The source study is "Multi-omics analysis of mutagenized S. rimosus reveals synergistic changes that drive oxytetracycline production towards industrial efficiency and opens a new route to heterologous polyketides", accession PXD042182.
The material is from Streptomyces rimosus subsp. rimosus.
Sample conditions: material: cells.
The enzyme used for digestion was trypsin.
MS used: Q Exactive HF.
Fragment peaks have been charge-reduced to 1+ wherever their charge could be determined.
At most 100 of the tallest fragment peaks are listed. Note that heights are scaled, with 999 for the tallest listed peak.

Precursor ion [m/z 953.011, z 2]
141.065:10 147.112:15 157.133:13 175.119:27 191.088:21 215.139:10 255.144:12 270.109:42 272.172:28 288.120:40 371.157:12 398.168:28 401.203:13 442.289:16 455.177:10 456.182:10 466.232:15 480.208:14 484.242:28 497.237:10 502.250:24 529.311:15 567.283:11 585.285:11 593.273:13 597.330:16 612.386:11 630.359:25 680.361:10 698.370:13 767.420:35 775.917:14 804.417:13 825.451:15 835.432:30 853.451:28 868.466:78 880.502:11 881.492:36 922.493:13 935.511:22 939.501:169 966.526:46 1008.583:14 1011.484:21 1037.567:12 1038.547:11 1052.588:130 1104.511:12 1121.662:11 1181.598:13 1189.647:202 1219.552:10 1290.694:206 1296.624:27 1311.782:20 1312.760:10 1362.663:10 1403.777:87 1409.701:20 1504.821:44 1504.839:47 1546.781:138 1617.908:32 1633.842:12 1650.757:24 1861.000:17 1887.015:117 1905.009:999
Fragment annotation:
- y1, 175.119
- y2, 272.172
- y5, 529.311
- y6, 630.359
- y7, 767.420
- y8, 868.466
- y9, 939.501
- y10, 1052.588
- y11, 1189.647
- y12, 1290.694
- y13, 1403.777
- y14, 1504.821
- y15, 1617.908
- b3, 288.120
- b4, 401.203
- b5, 502.250
- b8, 853.451
- b9, 966.526
- b10, 1037.567
- y2-NH3, 255.144
- b2-H2O, 141.065
- b3-H2O, 270.109
- b5-H2O, 484.242
- b6-H2O, 597.330
- b7-H2O, 698.370
- b8-H2O, 835.432
- a8, 825.451
- IT internal, 215.139
Proposed sequence: GTEITLTHLATHTSGLPR
Probability correct: 99%
Could also be: none found
Mods: none; Elemental formula: C82H137N25O27; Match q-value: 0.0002; Order not shown by the fragments: G1-E3, S14-L16